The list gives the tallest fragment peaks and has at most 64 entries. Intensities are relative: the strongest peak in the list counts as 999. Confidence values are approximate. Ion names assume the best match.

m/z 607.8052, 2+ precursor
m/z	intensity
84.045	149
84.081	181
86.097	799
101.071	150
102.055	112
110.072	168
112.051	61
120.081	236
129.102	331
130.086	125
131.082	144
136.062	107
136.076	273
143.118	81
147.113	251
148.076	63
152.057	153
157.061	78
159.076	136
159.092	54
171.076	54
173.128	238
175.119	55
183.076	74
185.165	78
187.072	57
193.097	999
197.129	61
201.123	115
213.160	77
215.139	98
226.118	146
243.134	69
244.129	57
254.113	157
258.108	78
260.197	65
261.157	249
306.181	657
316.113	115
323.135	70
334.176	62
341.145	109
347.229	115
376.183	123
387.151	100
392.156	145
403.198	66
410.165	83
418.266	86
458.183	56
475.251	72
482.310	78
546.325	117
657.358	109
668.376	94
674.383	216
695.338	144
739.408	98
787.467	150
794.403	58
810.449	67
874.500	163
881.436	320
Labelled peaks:
193.097	a1
86.097	Imm-L/I
306.181	a2
129.102	y1-18
881.436	y8
136.076	Imm-Y
147.113	y1
261.157	y2
173.128	int(IS-28)
84.081	Imm-K-17
695.338	y6
130.086	y1-17
376.183	y3
201.123	int(IS)
475.251	y4
403.198	b3-18
334.176	b2
794.403	y7
244.129	y2-17
Best match: (cam)-YISVGYVDNK
Conf.: moderate, 70%
Alternatives: anything else (very weak, 30%)
Observed mass: 1213.596 Da

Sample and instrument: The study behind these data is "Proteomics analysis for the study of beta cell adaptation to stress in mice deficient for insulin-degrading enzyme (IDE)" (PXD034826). This one is from Mus musculus. Conditions of this sample: strain: NOD; material: pancreatic islets. The digest was prepared with trypsin. For these measurements the instrument was timsTOF. Fragment m/z values are singly charged equivalents where a charge could be assigned, and as recorded otherwise.